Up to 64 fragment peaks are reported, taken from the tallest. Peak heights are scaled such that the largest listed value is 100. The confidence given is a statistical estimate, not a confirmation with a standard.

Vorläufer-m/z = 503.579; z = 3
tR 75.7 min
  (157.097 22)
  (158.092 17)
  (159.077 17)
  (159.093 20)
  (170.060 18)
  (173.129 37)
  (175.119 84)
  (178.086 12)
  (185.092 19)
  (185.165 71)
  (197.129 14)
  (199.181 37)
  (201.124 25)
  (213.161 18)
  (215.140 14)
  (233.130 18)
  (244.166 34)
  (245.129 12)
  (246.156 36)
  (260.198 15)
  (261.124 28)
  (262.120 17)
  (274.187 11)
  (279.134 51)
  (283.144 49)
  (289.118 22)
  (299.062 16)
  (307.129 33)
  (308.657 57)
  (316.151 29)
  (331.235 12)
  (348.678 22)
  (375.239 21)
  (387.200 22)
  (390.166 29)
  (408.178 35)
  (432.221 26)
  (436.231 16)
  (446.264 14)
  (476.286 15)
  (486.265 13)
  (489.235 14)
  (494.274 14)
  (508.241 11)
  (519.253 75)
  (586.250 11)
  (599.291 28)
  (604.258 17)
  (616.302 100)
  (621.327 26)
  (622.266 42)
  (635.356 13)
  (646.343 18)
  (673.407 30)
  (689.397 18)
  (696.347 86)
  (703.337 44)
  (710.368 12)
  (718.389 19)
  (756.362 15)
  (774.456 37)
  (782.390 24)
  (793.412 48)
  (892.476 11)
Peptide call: (ac)-TYTVDIASPSGEAR, 90%
Mods: acetylation on the N-terminus; Chemical formula: C64H101N17O25; Calculated monoisotopic mass: 1507.7155 Da; Bond coverage: 9 of 13; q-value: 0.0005; Neutral mass: 1507.715 Da; Residues whose order the peaks leave open: T1-Y2, V4-D5, I6-A7, G11-E12
Peak annotations:
616.302  y6
175.119  y1
519.253  y5
308.657  y6++
279.134  a2
703.337  y7
622.266  b5
246.156  y2
408.178  b3
307.129  b2
316.151  internal TVD
390.166  b3-H2O
432.221  y4
289.118  b2-H2O
604.258  b5-H2O
158.092  y1-NH3
756.362  y8-H2O
489.235  b4-H2O

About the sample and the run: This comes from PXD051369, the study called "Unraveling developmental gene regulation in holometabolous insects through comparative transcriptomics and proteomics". This one is from Bombyx mori. Sample conditions: material: whole animal; time: egg, freshly laid (white); stage: egg. Digested with trypsin. The mass spectrometer used was Orbitrap Exploris 480, with HCD as the fragmentation method.